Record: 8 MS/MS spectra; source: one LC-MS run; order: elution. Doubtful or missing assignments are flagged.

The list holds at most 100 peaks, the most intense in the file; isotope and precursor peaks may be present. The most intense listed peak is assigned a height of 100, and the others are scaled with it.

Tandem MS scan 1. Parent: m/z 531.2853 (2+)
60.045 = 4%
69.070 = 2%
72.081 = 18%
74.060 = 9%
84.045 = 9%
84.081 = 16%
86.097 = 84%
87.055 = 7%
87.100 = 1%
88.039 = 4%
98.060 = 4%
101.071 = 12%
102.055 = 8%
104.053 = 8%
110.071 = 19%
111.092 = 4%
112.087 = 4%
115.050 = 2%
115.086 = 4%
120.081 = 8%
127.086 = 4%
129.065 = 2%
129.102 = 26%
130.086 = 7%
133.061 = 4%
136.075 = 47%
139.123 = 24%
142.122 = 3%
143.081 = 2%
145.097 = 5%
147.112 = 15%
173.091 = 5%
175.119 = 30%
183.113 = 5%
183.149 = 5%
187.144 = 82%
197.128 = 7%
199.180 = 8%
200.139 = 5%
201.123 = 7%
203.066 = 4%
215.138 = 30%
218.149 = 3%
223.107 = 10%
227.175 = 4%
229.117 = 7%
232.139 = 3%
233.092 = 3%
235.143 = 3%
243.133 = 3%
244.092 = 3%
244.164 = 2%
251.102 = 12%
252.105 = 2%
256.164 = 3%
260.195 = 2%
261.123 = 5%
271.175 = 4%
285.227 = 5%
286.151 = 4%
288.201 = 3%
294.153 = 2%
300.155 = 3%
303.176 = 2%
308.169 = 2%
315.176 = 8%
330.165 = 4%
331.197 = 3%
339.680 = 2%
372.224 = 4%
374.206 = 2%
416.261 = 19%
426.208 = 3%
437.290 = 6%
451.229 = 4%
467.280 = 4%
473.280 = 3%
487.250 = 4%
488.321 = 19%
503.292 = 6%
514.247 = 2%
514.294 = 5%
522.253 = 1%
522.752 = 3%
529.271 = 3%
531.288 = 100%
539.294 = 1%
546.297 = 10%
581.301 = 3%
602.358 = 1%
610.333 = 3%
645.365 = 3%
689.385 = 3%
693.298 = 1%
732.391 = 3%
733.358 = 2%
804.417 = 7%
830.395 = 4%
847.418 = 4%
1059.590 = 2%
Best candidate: TLDSVAK[+43.0058]ER - highly likely
Explained peaks:
60.045	imm. S
72.081	imm. V
74.060	a1
84.045	imm. E-H2O
86.097	imm. L/I
87.100	imm. L/I isotope
88.039	imm. D
102.055	imm. E
112.087	imm. R-NH3
175.119	y1
187.144	a2
197.128	b2-H2O
215.138	b2
286.151	y2-H2O
330.165	b3
529.271	y4-NH3
546.297	y4
645.365	y5
732.391	y6
830.395	y7-NH3
847.418	y7

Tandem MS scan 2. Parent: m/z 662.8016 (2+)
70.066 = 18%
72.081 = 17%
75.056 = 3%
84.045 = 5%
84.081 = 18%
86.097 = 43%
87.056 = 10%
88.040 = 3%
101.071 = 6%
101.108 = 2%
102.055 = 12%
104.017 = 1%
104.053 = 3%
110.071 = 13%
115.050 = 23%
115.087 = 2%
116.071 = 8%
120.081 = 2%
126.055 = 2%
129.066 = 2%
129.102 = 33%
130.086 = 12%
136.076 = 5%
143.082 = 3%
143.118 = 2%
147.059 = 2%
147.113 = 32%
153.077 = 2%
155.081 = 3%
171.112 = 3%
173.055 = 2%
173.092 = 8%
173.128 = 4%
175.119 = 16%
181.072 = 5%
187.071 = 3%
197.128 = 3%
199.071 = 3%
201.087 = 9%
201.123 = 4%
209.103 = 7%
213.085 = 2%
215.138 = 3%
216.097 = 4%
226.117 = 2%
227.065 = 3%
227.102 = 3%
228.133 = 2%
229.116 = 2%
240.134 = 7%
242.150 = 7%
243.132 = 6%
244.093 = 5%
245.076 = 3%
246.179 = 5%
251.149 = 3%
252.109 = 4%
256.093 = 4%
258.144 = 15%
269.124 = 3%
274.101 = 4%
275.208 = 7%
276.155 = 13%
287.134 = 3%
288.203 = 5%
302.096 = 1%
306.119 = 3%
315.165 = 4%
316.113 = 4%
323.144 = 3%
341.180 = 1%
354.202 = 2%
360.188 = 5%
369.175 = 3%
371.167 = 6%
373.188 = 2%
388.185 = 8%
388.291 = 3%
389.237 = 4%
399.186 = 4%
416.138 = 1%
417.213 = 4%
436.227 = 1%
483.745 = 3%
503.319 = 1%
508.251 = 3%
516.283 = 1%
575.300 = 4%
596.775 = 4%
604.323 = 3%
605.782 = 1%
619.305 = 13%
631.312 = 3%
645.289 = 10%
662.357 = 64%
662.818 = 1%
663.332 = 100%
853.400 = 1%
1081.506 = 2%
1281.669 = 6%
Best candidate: [+43.0058]-AEDGENYDIKK - highly likely
Explained peaks:
84.045	imm. E-H2O
84.081	imm. K-NH3
86.097	imm. L/I
87.056	a1
88.040	imm. D
101.108	imm. K
102.055	imm. E
115.050	b1
129.102	y1-H2O
130.086	y1-NH3
136.076	imm. Y
147.113	y1
216.097	a2
244.093	b2
275.208	y2
302.096	EDG internal
388.291	y3
416.138	b4
483.745	y8 2+
503.319	y4
596.775	y10-H2O 2+
605.782	y10 2+
1081.506	y9

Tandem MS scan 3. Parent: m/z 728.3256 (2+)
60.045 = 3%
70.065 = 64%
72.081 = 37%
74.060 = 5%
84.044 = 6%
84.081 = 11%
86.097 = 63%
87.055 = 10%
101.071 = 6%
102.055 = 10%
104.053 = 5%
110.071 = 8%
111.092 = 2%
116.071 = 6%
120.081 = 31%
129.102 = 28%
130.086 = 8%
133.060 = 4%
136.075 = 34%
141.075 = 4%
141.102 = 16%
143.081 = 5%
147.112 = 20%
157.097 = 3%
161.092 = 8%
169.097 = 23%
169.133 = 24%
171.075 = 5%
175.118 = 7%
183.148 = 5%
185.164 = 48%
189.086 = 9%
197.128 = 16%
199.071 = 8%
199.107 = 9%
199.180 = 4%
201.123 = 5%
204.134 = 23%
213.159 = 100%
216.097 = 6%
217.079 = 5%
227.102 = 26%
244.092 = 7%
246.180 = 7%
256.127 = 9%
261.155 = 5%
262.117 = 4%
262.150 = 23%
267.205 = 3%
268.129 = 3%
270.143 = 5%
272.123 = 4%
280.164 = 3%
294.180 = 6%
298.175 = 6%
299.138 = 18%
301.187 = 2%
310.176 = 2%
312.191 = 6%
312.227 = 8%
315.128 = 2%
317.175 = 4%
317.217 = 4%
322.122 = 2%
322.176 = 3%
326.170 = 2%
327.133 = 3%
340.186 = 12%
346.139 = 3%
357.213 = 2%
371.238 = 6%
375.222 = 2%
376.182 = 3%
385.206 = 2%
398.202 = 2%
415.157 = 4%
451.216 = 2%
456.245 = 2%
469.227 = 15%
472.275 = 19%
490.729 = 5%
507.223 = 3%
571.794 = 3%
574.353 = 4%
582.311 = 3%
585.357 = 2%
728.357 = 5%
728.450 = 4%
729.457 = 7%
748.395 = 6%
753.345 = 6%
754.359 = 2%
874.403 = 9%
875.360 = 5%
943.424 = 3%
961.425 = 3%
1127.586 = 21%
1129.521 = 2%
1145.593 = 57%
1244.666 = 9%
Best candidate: no peptide assigned

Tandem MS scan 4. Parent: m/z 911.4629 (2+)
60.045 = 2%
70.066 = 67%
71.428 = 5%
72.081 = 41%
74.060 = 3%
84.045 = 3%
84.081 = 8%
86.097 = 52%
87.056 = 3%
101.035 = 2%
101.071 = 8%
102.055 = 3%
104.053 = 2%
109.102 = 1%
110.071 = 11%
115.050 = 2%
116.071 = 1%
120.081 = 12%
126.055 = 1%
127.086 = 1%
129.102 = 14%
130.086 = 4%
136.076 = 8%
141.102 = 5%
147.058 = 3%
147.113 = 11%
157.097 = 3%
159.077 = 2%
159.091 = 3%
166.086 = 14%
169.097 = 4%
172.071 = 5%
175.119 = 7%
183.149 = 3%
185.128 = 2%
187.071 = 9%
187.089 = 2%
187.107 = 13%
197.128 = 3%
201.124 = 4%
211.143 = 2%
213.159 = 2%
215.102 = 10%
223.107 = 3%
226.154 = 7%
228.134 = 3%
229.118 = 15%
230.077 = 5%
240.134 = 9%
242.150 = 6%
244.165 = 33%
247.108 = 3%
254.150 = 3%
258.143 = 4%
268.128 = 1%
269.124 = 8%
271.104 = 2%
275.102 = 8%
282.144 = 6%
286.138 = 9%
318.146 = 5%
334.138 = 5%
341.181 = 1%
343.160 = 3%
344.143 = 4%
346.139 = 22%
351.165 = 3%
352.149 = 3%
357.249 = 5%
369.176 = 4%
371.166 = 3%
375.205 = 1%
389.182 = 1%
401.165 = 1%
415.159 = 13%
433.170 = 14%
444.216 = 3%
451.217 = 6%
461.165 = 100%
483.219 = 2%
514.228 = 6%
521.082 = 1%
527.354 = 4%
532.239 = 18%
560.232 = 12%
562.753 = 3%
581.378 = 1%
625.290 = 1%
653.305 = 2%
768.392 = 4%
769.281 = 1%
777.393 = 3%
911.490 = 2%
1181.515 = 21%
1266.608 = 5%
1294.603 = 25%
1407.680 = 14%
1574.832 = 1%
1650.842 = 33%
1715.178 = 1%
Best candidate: [+43.0058]-GAPPSSNIEDFHGLLPK - less likely
Explained peaks:
60.045	imm. S
70.066	imm. P
84.045	imm. E-H2O
84.081	imm. K-NH3
86.097	imm. L/I
87.056	imm. N
101.035	b1
102.055	imm. E
110.071	imm. H
120.081	imm. F
129.102	y1-H2O
130.086	y1-NH3
147.113	y1
172.071	b2
226.154	y2-H2O
244.165	y2
269.124	b3
282.144	PPS internal
357.249	y3
369.176	PPSS internal
483.219	PPSSN internal
527.354	y5
768.392	y14-H2O 2+
777.393	y14 2+
1650.842	y15

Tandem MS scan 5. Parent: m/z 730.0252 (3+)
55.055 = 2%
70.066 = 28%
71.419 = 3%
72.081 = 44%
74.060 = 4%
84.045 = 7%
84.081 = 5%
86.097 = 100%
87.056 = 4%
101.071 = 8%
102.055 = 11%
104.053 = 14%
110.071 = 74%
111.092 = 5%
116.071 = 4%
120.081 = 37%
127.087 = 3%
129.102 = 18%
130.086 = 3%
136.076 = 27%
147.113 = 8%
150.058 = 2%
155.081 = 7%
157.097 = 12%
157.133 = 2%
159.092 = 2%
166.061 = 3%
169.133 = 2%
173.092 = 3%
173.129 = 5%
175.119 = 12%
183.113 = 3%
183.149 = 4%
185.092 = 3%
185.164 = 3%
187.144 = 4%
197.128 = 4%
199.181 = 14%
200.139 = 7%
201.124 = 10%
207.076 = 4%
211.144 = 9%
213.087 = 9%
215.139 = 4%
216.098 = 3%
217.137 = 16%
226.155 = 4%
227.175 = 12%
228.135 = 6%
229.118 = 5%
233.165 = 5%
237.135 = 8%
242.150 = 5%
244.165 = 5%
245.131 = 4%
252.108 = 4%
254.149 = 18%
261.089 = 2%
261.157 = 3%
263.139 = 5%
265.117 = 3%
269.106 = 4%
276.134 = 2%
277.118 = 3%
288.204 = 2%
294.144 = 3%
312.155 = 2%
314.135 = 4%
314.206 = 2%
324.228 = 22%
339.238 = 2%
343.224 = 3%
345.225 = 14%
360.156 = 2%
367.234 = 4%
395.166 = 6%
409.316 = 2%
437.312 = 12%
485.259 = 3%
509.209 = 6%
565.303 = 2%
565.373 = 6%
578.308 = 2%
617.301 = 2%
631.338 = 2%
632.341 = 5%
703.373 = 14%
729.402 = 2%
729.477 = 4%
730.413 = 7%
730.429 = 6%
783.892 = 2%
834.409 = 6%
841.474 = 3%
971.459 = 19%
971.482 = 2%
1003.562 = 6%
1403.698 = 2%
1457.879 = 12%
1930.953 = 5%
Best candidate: [+43.0058]-DVHNIYGLYVHMATADGLR - about even
Explained peaks:
72.081	imm. V
74.060	imm. T
86.097	imm. L/I
87.056	imm. N
104.053	imm. M
110.071	imm. H
136.076	imm. Y
155.081	AT-H2O internal
173.092	AT internal
175.119	y1
200.139	NI-CO internal
228.135	NI internal
237.135	VH internal
252.108	HN internal
263.139	YV internal
269.106	HM internal
288.204	y2
345.225	y3
395.166	b3
509.209	b4
617.301	y11 2+
632.341	y6
703.373	y7
783.892	y14 2+
834.409	y8
971.482	y9
1403.698	y13
1930.953	y17

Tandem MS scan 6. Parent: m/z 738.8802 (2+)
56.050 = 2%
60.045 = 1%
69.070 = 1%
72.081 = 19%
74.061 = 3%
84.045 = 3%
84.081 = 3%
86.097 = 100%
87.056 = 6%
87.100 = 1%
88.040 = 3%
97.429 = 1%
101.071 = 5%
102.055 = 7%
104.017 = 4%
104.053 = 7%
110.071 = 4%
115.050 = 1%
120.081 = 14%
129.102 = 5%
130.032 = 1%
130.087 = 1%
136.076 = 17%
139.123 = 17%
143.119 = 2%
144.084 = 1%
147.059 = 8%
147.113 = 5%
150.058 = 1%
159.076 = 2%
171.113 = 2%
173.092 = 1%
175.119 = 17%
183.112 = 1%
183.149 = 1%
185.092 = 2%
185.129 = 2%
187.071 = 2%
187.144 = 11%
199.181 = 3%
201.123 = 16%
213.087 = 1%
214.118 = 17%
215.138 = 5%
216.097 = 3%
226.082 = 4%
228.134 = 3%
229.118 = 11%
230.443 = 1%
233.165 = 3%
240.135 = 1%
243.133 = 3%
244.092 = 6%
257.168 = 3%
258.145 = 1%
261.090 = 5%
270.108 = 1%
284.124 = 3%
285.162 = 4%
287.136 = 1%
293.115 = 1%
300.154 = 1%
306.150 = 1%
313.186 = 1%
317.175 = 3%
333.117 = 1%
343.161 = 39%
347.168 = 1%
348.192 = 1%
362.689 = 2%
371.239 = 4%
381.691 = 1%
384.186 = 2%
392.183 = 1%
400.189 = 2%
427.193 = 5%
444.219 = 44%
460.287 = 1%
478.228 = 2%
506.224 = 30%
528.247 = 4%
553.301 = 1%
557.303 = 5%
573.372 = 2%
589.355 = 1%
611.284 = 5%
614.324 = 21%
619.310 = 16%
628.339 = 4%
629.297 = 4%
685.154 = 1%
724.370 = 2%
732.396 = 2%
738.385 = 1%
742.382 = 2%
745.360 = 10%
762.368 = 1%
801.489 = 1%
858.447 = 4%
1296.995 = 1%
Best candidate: [+43.0058]-AVEYLLMGIPGDR - highly likely
Explained peaks:
72.081	imm. V
84.045	imm. E-H2O
86.097	imm. L/I
87.056	a1
87.100	imm. L/I isotope
88.040	imm. D
102.055	imm. E
104.053	imm. M
115.050	b1
136.076	imm. Y
143.119	GI-CO internal
171.113	GI internal
175.119	y1
201.123	VE-CO internal
214.118	b2
229.118	VE internal
270.108	PGD internal
293.115	EY internal
343.161	b3
347.168	y3
392.183	VEY internal
427.193	y4-NH3
444.219	y4
478.228	a4
506.224	b4
557.303	y5
614.324	y6
619.310	b5
732.396	b6
745.360	y7
858.447	y8

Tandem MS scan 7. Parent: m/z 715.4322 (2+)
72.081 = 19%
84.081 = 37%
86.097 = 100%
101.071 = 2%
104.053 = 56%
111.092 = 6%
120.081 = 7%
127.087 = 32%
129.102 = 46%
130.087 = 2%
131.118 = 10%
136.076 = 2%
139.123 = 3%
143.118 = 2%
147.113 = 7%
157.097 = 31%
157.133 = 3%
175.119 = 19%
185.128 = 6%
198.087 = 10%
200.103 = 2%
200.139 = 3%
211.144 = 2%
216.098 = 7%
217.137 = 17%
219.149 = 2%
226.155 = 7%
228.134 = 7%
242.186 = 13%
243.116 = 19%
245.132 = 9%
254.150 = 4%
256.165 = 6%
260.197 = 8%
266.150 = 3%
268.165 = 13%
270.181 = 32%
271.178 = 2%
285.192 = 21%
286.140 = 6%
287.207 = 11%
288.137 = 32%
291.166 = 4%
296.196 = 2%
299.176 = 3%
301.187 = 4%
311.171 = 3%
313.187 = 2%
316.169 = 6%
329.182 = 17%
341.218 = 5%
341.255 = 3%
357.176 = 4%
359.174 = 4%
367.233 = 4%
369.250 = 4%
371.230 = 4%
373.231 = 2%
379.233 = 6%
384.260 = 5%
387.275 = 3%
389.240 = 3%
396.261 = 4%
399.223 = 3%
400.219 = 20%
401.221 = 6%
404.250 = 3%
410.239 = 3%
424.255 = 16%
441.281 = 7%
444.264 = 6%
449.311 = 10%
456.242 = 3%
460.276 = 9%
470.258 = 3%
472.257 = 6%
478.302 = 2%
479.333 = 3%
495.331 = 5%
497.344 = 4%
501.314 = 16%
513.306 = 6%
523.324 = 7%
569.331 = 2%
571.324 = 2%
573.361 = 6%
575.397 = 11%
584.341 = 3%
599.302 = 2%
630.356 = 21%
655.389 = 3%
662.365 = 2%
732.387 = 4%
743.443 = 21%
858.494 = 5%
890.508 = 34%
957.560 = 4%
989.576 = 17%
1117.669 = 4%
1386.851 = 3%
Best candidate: [+43.0058]-GVLKVFLENVIR - about even or GVLK[+43.0058]VFLENVIR - less likely
Same sequence; the site is what is uncertain.
Explained peaks (first sequence):
72.081	imm. V
84.081	imm. K-NH3
86.097	imm. L/I
120.081	imm. F
175.119	y1
200.103	b2
271.178	y2-NH3
285.192	a3
313.187	b3
341.255	VLK internal
357.176	LEN internal
387.275	y3
424.255	b4-NH3
441.281	b4
456.242	LENV internal
501.314	y4
523.324	b5-NH3
630.356	y5
743.443	y6
890.508	y7
989.576	y8
1117.669	y9

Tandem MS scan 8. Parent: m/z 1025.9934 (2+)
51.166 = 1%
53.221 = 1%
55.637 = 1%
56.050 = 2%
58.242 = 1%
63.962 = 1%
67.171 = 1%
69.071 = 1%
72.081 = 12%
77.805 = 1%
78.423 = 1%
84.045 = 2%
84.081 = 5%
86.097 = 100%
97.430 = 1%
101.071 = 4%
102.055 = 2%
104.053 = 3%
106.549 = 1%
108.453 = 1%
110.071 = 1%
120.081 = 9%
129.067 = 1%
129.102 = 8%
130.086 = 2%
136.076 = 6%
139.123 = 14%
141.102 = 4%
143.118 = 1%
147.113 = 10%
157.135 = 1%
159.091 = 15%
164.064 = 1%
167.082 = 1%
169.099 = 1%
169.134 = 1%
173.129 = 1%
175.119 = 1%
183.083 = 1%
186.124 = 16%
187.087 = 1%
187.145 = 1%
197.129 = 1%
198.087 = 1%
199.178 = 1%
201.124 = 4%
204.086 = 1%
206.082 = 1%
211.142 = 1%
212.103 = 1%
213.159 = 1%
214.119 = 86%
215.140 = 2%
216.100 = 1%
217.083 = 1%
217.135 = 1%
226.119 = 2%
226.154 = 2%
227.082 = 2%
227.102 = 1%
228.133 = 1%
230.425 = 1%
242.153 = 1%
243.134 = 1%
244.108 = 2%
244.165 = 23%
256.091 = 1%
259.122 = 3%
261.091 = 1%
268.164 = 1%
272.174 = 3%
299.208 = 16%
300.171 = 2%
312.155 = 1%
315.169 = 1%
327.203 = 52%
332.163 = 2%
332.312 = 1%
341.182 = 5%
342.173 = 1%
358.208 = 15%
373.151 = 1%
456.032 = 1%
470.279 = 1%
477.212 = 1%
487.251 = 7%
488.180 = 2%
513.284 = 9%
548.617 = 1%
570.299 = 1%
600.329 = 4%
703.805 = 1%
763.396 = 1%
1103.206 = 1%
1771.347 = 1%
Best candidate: [+43.0058]-GIIWGEDTLMEYLENPK - highly likely
Explained peaks:
84.045	imm. E-H2O
84.081	imm. K-NH3
86.097	imm. L/I
102.055	imm. E
104.053	imm. M
129.102	y1-H2O
130.086	y1-NH3
136.076	imm. Y
147.113	y1
159.091	imm. W
186.124	a2
187.145	TL-CO internal
197.129	TL-H2O internal
212.103	NP internal
214.119	b2
215.140	TL internal
217.083	DT internal
226.154	y2-H2O
243.134	LE internal
244.108	WG internal
244.165	y2
261.091	ME internal
272.174	IW-CO internal
299.208	a3
300.171	IW internal
327.203	b3
341.182	y3-NH3
358.208	y3
373.151	WGE internal
470.279	IIWG internal
487.251	y4
488.180	WGED internal
513.284	b4
570.299	b5
600.329	y5
763.396	y6

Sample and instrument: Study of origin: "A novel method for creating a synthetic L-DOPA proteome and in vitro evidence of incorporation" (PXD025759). In terms of species, the sample is from Homo sapiens. Proof-of-concept study creating L-DOPA-containing peptides by enzymatic tyrosinase conversion of a whole-proteome digest, to support detection of L-DOPA misincorporation into proteins. A pooled digest of untreated SH-SY5Y neuroblastoma cells was analysed unconverted and after tyrosinase conversion at three enzyme-to-peptide ratios. SH-SY5Y pellets lysed in urea/thiourea/C7BzO, reduced (TCEP), acrylamide-alkylated, trypsin digested, C18 cleaned; pooled digest reacted with tyrosinase (borate, ascorbate, hydroxylamine, 30 °C 4 h), 3 kDa filtered; nanoLC C18 140 min, Q Exactive Plus DDA top12. Sample details: strain: SH-SY5Y; material: cell lysate tryptic digest (pooled, untreated cells); treatment: none (unconverted control digest); dose: none. Peptides were produced with trypsin as the protease.